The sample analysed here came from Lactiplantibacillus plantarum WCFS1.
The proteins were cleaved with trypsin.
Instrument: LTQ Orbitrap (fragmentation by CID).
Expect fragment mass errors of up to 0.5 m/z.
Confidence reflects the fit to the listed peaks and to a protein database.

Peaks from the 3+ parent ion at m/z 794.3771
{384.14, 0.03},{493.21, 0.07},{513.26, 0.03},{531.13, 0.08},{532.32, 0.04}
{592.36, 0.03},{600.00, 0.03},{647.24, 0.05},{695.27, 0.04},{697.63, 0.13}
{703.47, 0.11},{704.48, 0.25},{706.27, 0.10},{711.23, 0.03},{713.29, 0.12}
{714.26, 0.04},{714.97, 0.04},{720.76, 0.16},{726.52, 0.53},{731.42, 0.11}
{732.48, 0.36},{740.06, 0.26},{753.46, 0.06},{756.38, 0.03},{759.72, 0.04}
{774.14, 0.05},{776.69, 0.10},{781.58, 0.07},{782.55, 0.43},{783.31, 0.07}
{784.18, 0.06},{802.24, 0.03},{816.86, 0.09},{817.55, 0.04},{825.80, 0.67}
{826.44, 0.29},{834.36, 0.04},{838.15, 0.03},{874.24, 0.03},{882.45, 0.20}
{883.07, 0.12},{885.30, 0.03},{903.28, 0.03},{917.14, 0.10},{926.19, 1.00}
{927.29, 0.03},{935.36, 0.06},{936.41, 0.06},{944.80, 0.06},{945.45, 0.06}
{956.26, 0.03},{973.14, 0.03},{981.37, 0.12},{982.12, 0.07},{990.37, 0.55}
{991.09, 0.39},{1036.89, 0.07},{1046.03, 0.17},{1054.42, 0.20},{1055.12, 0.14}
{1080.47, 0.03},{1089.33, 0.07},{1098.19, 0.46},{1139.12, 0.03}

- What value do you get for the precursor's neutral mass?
  Taking the proton mass 1.00728 off the m/z and then multiplying by 3 gives 2380.109 Da.

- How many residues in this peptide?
  Number of residues: 23.

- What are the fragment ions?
  493.21 is y5, 592.36 is y6 +V, 706.27 is y7 +N, 834.36 is y8 +Q, 935.36 is y9 +T, 704.48 is y13 2+, 740.06 is y14 2+ +A, 825.80 is y16 2+ +AT, 882.45 is y17 2+ +L, 926.19 is y18 2+ +S, 990.37 is y19 2+ +E, 1054.42 is y20 2+ +Q, 1098.19 is y21 2+ +S, 732.48 is y21 3+, 531.13 is b5, 802.24 is b8 +SLA, 903.28 is b9 +T, 816.86 is y16-H2O 2+, 917.14 is y18-H2O 2+, 384.14 is b4-H2O, 513.26 is b5-H2O, 713.29 is b7-H2O, 703.47 is y20 3+ or a7

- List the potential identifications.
  DASQESLATANDDKTQNVTTSGK (firm, 99%)

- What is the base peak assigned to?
  The m/z 926.19 peak is y18 2+, meaning the last 18 residues (SLATANDDKTQNVTTSGK), charge 2+.

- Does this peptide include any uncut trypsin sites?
  n = 1; after K14.